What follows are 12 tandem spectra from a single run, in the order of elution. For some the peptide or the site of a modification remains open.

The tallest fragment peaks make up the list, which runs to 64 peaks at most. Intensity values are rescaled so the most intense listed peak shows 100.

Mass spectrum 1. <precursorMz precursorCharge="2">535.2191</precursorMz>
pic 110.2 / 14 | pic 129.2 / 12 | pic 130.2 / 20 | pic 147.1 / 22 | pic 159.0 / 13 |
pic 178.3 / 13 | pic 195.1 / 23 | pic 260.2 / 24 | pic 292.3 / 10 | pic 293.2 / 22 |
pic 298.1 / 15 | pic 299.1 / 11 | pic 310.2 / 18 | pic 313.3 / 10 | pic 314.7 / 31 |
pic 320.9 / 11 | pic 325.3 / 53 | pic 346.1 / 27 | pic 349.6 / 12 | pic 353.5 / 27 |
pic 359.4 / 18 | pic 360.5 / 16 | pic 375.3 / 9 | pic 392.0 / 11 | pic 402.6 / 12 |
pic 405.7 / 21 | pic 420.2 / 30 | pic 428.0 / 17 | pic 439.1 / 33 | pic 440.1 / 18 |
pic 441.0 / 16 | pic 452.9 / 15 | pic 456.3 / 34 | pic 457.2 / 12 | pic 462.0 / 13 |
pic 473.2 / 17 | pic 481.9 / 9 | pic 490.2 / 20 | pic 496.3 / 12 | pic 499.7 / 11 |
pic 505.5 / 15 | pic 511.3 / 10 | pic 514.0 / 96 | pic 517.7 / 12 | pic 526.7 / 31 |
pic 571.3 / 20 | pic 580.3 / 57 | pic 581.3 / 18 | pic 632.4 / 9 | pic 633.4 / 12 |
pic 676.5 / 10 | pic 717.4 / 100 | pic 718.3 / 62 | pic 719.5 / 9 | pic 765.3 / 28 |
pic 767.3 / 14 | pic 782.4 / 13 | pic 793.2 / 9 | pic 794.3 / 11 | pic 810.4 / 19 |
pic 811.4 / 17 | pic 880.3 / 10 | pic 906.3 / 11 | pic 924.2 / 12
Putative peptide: [+43.0058]-DGHHC[+57.0215]C[+57.0215]LK
Confidence in the match: strong
Ion assignments:
| m/z | ion |
|---|---|
| 147.1 | y1 +K |
| 260.2 | y2 +L |
| 420.2 | y3 +C[+57.0215] |
| 580.3 | y4 +C[+57.0215] |
| 717.4 | y5 +H |
| 359.4 | y5++ |
| 456.3 | y7++ +GH |
| 159.0 | b1 +[+43.0058]-D |
| 490.2 | b4 +GHH |
| 110.2 | immonium H |
| 581.3 | y4 M+1 |

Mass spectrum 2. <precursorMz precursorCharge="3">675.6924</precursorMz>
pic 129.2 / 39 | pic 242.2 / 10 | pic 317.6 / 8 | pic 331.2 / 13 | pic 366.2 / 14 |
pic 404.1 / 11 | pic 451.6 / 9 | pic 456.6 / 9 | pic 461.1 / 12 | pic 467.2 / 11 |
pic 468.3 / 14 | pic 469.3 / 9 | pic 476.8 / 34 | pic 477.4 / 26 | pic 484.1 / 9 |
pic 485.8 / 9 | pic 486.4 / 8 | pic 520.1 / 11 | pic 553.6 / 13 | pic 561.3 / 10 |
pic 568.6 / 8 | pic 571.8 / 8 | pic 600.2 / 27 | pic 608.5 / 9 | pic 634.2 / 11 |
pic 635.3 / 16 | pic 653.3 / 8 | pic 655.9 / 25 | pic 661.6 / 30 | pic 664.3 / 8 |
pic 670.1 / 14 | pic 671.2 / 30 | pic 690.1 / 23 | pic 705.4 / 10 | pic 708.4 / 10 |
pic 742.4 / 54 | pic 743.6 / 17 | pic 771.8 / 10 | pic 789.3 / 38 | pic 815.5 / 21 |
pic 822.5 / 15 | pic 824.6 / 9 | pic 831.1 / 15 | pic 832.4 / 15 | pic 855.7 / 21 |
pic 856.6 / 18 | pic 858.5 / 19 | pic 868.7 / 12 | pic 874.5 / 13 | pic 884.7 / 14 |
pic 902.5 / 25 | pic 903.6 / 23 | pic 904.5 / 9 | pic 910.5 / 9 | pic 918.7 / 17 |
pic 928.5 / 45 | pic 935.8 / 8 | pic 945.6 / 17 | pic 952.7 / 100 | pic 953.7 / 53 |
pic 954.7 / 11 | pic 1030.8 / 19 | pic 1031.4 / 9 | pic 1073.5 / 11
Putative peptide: not identified

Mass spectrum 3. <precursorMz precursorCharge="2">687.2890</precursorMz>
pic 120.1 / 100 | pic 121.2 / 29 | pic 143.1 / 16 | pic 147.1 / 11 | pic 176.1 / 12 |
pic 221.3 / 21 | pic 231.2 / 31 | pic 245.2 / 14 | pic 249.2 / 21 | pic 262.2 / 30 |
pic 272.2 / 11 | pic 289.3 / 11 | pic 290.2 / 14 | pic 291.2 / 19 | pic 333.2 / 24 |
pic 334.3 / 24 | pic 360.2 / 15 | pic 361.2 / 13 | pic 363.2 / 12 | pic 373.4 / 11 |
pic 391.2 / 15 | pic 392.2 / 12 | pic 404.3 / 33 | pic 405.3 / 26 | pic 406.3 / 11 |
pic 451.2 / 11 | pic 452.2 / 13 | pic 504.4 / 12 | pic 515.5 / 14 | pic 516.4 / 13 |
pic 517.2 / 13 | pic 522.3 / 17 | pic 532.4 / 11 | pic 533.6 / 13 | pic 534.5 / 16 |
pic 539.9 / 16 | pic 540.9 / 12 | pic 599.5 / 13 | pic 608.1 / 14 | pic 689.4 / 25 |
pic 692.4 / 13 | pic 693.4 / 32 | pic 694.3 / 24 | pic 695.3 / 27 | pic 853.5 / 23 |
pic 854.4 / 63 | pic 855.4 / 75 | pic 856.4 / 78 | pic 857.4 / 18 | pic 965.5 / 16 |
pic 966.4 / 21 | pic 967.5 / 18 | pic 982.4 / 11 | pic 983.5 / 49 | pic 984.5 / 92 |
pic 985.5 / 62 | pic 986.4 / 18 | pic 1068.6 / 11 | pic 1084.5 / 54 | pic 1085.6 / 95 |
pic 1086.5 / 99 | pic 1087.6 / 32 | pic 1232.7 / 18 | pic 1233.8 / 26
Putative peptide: [+43.0058]-M[+15.9949]EAQLGYMDEK
Confidence in the match: very weak
Ion assignments:
| m/z | ion |
|---|---|
| 147.1 | y1 +K |
| 522.3 | y4 +MDE |
| 855.4 | y7 +LGY |
| 983.5 | y8 +Q |
| 689.4 | b6 |
| 363.2 | a3 |
| 391.2 | b3 or y3 |
| 965.5 | y8-H2O or b8-H2O |
| 966.4 | b8-NH3 or y8-NH3 |

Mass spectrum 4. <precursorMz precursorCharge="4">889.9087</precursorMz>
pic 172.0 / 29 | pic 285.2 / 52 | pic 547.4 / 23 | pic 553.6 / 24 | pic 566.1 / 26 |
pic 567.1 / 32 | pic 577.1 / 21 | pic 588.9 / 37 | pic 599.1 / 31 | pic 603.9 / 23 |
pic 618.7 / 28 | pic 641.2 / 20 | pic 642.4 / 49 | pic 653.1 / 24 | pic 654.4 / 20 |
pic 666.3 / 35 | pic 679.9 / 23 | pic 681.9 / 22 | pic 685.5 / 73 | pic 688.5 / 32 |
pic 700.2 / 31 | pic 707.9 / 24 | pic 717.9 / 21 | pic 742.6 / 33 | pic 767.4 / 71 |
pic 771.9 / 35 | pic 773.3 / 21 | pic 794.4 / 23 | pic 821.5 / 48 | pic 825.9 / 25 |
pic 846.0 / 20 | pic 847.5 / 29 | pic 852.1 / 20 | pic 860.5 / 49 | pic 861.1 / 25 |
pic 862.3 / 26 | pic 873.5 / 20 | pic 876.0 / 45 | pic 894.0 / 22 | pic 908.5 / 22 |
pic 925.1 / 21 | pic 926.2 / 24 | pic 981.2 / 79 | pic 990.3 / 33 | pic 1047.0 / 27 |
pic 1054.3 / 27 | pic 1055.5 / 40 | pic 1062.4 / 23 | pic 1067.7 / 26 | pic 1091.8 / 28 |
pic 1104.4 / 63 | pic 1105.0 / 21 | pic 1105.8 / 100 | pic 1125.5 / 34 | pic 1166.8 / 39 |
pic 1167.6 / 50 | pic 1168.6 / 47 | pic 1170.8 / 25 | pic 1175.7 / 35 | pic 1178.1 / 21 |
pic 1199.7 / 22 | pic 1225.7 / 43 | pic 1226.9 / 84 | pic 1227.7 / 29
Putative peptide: [+43.0058]-QIAERPAEETGPQEEEGETAGEAPVSHHAATER
Confidence in the match: strong
Ion assignments:
| m/z | ion |
|---|---|
| 547.4 | y5 |
| 821.5 | y7 +HH |
| 908.5 | y8 +S |
| 1175.7 | y11 +APV |
| 767.4 | y15++ |
| 860.5 | y17++ +GE |
| 925.1 | y18++ +E |
| 1166.8 | y22++ |
| 1091.8 | y31+++ |
| 172.0 | b1 +[+43.0058]-Q |
| 285.2 | b2 +I |
| 1067.7 | b9 |
| 1225.7 | b11 +TG |
| 653.1 | y12++ or b12-H2O++ |
| 1054.3 | y20++ or b19-H2O++ |

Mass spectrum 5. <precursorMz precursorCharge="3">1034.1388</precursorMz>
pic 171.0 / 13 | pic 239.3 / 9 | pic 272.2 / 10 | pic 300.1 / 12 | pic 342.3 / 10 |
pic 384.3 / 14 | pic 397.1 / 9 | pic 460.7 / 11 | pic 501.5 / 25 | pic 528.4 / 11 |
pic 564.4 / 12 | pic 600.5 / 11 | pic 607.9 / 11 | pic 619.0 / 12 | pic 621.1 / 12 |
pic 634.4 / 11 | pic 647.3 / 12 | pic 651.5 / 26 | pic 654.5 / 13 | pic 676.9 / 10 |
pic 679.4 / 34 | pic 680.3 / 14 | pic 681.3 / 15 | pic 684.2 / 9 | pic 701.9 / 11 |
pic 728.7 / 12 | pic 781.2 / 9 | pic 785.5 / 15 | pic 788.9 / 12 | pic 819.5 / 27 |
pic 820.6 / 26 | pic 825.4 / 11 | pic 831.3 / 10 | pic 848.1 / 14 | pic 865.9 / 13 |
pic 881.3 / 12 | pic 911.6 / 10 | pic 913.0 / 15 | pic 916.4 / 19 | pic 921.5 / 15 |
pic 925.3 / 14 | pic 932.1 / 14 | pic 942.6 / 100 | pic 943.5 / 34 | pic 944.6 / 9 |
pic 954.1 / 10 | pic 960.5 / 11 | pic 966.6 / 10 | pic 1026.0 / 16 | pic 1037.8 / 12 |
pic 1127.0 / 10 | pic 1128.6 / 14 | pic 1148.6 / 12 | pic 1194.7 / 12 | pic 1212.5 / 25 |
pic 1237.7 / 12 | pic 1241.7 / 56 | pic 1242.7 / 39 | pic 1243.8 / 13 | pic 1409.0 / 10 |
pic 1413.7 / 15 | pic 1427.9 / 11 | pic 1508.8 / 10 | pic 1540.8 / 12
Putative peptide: GLP[+15.9949]GPP[+15.9949]GAP[+15.9949]GPQGFQGPP[+15.9949]GEP[+15.9949]GEP[+15.9949]GASGPMGPR
Confidence in the match: weak
Could also be: GLP[+15.9949]GPP[+15.9949]GAP[+15.9949]GPQGFQGPP[+15.9949]GEP[+15.9949]GEPGASGPM[+15.9949]GPR [very weak]
The site of the modification is ambiguous.
Ion assignments (first sequence):
| m/z | ion |
|---|---|
| 272.2 | y2 +PR |
| 942.6 | y10 |
| 1128.6 | y12 +GE |
| 1241.7 | y13 +P[+15.9949] |
| 1427.9 | y15 +GE |
| 1540.8 | y16 +P[+15.9949] |
| 819.5 | y17++ +P |
| 848.1 | y18++ +G |
| 1127.0 | y23++ |
| 679.4 | b8 |
| 781.2 | b17++ |
| 865.9 | b19++ +P[+15.9949]G |
| 921.5 | b20-H2O++ |
| 651.5 | a8 |
| 680.3 | b8 M+1 |
| 943.5 | y10 M+1 |
| 1242.7 | y13 M+1 |

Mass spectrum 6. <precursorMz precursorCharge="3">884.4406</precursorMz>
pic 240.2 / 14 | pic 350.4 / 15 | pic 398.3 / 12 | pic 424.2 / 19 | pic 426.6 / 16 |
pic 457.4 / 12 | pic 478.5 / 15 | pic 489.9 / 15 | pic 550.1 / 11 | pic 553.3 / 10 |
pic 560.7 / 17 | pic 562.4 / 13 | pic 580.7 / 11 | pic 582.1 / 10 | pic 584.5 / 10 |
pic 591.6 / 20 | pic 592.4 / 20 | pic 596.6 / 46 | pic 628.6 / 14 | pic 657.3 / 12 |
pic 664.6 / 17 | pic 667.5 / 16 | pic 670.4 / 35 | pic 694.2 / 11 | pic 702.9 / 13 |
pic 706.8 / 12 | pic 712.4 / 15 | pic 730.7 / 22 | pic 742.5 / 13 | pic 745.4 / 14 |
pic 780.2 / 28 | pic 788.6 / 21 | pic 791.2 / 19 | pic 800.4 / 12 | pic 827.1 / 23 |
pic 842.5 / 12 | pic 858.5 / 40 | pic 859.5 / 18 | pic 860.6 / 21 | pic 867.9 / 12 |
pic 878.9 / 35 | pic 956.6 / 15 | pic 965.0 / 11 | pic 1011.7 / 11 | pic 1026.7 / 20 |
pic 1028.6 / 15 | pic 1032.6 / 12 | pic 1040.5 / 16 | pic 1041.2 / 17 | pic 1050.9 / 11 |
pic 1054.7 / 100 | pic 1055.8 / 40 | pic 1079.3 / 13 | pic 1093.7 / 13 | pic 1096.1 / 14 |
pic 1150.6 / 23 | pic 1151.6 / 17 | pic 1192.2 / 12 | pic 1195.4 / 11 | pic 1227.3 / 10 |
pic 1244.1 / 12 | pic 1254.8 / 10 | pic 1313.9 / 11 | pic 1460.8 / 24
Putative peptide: [+43.0058]-ARPEFTLPVHFYGHVEHTSQGAK
Confidence in the match: moderate
Ion assignments:
| m/z | ion |
|---|---|
| 591.6 | y6 |
| 956.6 | y9 +VEH |
| 1093.7 | y10 +H |
| 1150.6 | y11 +G |
| 1313.9 | y12 +Y |
| 657.3 | y12++ |
| 1460.8 | y13 +F |
| 745.4 | b6 |
| 858.5 | b7 +L |
| 478.5 | b8++ +P |
| 1054.7 | b9 +V |
| 596.6 | b10++ +H |
| 780.2 | b13++ +FYG |
| 742.5 | b12-H2O++ |
| 1026.7 | a9 |
| 878.9 | p-H2O+++ |
| 859.5 | b7 M+1 |
| 1055.8 | b9 M+1 |
| 1151.6 | y11 M+1 |

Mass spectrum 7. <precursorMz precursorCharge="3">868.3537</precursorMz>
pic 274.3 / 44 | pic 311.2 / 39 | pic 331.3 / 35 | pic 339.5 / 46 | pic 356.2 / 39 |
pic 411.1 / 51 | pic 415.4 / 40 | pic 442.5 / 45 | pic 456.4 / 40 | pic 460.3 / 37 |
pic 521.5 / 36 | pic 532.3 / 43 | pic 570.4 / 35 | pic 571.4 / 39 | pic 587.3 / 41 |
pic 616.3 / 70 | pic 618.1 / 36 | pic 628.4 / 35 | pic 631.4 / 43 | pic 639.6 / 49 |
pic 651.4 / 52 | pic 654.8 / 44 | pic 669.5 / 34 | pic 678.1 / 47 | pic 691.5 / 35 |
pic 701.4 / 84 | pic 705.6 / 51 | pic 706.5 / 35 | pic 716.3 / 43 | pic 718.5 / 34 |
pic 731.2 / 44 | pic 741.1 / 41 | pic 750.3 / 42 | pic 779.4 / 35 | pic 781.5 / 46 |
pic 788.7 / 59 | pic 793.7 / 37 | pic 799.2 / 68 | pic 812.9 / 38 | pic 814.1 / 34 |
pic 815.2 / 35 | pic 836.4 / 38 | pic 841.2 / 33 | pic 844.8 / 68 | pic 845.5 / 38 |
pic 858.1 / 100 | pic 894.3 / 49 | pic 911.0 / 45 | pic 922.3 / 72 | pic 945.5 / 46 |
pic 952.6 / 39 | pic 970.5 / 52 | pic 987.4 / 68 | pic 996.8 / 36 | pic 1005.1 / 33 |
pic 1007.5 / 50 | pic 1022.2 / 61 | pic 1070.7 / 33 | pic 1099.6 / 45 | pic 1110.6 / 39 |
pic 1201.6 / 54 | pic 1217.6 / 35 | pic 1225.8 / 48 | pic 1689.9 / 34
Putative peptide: unknown

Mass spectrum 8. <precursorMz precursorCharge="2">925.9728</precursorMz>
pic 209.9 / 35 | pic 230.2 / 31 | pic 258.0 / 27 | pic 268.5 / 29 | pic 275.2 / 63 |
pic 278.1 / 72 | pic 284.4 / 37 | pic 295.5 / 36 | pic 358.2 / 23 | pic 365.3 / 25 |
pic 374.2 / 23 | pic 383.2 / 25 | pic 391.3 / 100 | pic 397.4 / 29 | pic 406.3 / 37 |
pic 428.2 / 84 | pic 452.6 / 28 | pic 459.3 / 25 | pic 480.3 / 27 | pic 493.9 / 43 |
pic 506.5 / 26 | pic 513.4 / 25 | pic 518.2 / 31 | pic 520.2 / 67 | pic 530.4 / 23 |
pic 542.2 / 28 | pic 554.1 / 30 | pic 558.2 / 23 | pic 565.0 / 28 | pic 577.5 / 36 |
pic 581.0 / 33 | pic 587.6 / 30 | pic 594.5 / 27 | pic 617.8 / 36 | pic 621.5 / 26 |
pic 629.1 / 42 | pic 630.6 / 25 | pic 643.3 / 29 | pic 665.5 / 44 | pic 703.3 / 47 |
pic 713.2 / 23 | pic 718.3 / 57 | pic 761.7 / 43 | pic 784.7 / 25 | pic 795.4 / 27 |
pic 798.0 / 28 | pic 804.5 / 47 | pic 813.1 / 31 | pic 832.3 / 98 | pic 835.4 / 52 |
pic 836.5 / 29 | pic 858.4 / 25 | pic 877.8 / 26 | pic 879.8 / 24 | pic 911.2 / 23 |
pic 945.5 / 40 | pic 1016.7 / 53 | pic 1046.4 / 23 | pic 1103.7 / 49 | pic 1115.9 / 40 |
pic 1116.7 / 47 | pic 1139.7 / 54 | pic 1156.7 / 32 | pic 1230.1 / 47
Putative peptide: [+43.0058]-AYLESEVAISEELVQK
Confidence in the match: strong
Ion assignments:
| m/z | ion |
|---|---|
| 275.2 | y2 +QK |
| 374.2 | y3 +V |
| 832.3 | y7 |
| 945.5 | y8 +I |
| 1016.7 | y9 +A |
| 1115.9 | y10 +V |
| 278.1 | b2 +[+43.0058]-AY |
| 391.3 | b3 +L |
| 520.2 | b4 +E |
| 835.4 | b7 +SEV |
| 718.3 | b6-H2O |
| 836.5 | b7 M+1 |

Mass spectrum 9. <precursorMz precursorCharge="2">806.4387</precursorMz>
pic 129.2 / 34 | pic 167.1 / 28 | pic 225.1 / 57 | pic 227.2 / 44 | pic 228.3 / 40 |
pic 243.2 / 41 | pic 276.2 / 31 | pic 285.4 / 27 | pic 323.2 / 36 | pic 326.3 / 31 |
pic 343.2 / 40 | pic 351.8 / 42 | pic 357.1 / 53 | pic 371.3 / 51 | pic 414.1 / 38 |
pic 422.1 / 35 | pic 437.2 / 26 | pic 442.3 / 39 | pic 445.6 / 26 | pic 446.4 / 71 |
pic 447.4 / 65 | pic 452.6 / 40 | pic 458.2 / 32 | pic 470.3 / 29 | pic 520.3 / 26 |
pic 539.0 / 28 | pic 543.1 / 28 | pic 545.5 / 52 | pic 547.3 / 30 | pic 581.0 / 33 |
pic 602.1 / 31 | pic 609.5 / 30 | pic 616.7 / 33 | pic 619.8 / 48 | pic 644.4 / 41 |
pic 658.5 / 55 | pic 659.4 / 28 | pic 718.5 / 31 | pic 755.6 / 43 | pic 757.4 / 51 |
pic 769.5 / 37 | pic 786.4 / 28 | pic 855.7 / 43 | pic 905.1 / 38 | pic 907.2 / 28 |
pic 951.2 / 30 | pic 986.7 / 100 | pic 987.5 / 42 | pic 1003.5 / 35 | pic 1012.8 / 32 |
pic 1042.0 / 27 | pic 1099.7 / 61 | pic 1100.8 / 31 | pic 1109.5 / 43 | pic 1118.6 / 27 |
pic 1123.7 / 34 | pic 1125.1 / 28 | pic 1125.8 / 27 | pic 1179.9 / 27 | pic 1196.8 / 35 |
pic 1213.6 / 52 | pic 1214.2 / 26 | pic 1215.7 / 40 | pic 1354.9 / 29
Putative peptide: [+43.0058]-LNQNLNDVLVGLEK
Confidence in the match: very weak
Ion assignments:
| m/z | ion |
|---|---|
| 276.2 | y2 +EK |
| 446.4 | y4 +GL |
| 545.5 | y5 +V |
| 658.5 | y6 +L |
| 757.4 | y7 +V |
| 437.2 | y8++ +D |
| 986.7 | y9 +N |
| 1099.7 | y10 +L |
| 1213.6 | y11 +N |
| 243.2 | a2 |
| 371.3 | a3 |
| 129.2 | a1 or y1-H2O |
| 659.4 | y6 M+1 |
| 1100.8 | y10 M+1 |

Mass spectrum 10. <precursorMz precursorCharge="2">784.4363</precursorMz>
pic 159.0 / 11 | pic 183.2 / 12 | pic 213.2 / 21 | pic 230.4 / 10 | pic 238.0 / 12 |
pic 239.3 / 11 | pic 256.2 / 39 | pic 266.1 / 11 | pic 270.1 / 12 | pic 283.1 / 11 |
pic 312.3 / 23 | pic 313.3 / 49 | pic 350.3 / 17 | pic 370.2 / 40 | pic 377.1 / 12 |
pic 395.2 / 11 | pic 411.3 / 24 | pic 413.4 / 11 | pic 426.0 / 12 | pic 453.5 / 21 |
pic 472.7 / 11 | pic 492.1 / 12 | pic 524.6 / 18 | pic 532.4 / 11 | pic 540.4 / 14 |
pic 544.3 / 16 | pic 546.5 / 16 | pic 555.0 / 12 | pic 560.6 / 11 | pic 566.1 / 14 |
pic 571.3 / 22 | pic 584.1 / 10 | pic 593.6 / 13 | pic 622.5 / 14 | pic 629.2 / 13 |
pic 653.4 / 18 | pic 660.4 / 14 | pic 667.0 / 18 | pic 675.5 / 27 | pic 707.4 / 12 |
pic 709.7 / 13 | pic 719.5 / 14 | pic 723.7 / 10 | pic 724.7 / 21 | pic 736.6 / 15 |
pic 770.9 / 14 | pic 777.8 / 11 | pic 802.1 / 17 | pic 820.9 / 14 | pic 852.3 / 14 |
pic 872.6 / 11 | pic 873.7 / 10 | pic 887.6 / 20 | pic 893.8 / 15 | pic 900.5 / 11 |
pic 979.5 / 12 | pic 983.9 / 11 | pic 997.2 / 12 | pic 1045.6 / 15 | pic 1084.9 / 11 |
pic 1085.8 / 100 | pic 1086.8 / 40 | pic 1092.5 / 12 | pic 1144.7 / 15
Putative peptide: no confident match

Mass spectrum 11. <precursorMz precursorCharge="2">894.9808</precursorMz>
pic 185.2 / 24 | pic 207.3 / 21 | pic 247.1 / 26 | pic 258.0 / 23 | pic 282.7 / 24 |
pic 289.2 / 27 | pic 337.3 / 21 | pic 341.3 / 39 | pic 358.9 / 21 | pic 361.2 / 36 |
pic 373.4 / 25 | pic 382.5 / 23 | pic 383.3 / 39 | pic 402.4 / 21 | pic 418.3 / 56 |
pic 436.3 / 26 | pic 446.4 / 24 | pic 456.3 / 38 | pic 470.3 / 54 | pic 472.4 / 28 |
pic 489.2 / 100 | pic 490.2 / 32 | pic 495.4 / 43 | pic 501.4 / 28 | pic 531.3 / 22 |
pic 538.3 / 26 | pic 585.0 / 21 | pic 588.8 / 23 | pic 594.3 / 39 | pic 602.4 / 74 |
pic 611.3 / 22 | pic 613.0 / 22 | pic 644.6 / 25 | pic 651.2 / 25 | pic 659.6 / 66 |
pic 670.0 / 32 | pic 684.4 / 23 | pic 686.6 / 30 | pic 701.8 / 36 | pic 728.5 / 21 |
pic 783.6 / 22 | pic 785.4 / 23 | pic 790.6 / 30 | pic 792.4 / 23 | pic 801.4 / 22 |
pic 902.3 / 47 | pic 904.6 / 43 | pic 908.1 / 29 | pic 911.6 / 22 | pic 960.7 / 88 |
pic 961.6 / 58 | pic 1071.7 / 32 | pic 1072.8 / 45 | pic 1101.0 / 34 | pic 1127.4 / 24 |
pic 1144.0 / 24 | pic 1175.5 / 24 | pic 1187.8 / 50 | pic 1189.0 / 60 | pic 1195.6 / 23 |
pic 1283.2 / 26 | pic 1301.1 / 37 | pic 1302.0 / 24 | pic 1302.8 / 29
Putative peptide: [+43.0058]-STGEALVQGLMGAAVTLK
Confidence in the match: strong
Ion assignments:
| m/z | ion |
|---|---|
| 361.2 | y3 +TLK |
| 531.3 | y5 +AV |
| 659.6 | y7 +GA |
| 790.6 | y8 +M |
| 960.7 | y10 +GL |
| 1187.8 | y12 +VQ |
| 594.3 | y12++ |
| 1301.1 | y13 +L |
| 651.2 | y13++ |
| 686.6 | y14++ +A |
| 289.2 | b3 +[+43.0058]-STG |
| 418.3 | b4 +E |
| 489.2 | b5 +A |
| 801.4 | a8 |
| 602.4 | b6 or y6 |
| 490.2 | b5 M+1 |
| 961.6 | y10 M+1 |
| 1302.0 | y13 M+1 |

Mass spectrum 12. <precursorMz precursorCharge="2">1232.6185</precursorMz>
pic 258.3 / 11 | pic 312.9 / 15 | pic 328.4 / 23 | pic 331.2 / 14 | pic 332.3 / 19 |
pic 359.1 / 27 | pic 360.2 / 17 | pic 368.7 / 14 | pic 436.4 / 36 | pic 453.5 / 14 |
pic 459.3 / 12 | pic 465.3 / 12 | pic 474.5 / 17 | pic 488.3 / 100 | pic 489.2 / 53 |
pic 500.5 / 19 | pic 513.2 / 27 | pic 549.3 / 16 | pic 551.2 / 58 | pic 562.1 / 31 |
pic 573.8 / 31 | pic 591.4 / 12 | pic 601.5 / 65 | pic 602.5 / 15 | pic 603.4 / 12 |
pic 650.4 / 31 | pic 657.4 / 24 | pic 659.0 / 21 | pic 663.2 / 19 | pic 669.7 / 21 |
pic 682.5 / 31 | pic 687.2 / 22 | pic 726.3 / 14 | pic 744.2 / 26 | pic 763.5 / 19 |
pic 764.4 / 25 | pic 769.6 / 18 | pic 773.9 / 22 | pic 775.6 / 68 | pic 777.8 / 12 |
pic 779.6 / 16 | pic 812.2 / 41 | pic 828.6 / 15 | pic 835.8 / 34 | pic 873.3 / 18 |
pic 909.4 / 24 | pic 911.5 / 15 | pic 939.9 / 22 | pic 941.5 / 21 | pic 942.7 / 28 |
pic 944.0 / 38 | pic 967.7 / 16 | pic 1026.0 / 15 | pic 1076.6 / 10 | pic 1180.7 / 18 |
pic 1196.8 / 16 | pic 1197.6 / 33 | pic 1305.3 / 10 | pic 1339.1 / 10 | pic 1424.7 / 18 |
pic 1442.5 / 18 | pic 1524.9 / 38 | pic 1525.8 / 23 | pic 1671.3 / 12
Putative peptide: [+43.0058]-SEVELVQIVIDGVNYLVDC[+57.0215]EK
Confidence in the match: strong
Ion assignments:
| m/z | ion |
|---|---|
| 436.4 | y3 +C[+57.0215]EK |
| 551.2 | y4 +D |
| 650.4 | y5 +V |
| 763.5 | y6 +L |
| 1196.8 | y10 |
| 359.1 | b3 +[+43.0058]-SEV |
| 488.3 | b4 +E |
| 601.5 | b5 +L |
| 828.6 | b7 +VQ |
| 941.5 | b8 +I |
| 258.3 | y2-H2O |
| 909.4 | y7-NH3 |
| 682.5 | b6-H2O |
| 331.2 | a3 |
| 1424.7 | y12 or b13 |
| 602.5 | b5 M+1 |

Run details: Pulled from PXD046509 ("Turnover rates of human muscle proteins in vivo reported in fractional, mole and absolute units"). The material is from Homo sapiens. Three physically active volunteers drank deuterium oxide daily for 12 days, with vastus lateralis biopsies taken on days 8 and 12. Label-free proteomics measured protein abundance and fractional turnover from peptide mass isotopomer changes, to compare turnover in fractional, molar and absolute units. Digestion of the proteins employed trypsin. The fragmentation method was HCD, and the measurements were made on Q Exactive HF. Fragment tolerance: 0.5 m/z.